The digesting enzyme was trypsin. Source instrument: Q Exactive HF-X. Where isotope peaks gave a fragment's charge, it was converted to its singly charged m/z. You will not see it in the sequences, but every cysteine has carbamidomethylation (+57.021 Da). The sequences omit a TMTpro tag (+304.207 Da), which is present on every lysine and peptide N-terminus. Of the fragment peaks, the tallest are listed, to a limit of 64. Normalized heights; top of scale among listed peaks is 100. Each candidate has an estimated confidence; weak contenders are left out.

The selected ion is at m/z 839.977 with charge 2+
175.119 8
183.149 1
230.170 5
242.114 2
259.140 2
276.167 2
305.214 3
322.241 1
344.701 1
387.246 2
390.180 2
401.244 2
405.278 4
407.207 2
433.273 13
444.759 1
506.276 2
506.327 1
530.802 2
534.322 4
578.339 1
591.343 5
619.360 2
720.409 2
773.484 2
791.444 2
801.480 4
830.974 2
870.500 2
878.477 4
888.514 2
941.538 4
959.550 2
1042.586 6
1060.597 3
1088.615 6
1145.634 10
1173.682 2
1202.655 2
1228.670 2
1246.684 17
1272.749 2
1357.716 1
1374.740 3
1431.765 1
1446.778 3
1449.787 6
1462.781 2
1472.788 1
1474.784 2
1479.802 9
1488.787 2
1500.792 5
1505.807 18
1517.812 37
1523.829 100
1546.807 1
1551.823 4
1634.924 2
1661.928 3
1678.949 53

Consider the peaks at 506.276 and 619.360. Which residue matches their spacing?
The separation is 113.084, consistent with leucine or isoleucine (L/I) at residue mass 113.084.

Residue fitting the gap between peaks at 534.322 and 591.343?
Here the gap is 57.021, a match for glycine (G) with its residue mass of 57.021.

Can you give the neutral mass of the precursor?
1677.939 Da, found by subtracting 1.00728 from the m/z and multiplying the difference by 2.

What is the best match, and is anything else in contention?
QTGPISATLVMTR
Confidence: high, 99%

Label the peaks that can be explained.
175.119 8 y1
183.149 1 unassigned
230.170 5 unassigned
242.114 2 unassigned
259.140 2 y2-NH3
276.167 2 y2
305.214 3 whole tag
322.241 1 unassigned
344.701 1 unassigned
387.246 2 unassigned
390.180 2 y3-NH3
401.244 2 unassigned
405.278 4 a1
407.207 2 y3
433.273 13 b1
444.759 1 unassigned
506.276 2 y4
506.327 1 a2
530.802 2 unassigned
534.322 4 b2
578.339 1 unassigned
591.343 5 b3
619.360 2 y5
720.409 2 y6
773.484 2 a5
791.444 2 y7
801.480 4 b5
830.974 2 precursor-H2O(2+)
870.500 2 b6-H2O
878.477 4 y8
888.514 2 b6
941.538 4 b7-H2O
959.550 2 b7
1042.586 6 b8-H2O
1060.597 3 b8
1088.615 6 y10
1145.634 10 y11
1173.682 2 b9
1202.655 2 unassigned
1228.670 2 y12-H2O
1246.684 17 y12
1272.749 2 b10
1357.716 1 unassigned
1374.740 3 unassigned
1431.765 1 unassigned
1446.778 3 unassigned
1449.787 6 unassigned
1462.781 2 unassigned
1472.788 1 unassigned
1474.784 2 unassigned
1479.802 9 unassigned
1488.787 2 unassigned
1500.792 5 unassigned
1505.807 18 unassigned
1517.812 37 unassigned
1523.829 100 unassigned
1546.807 1 unassigned
1551.823 4 unassigned
1634.924 2 unassigned
1661.928 3 unassigned
1678.949 53 precursor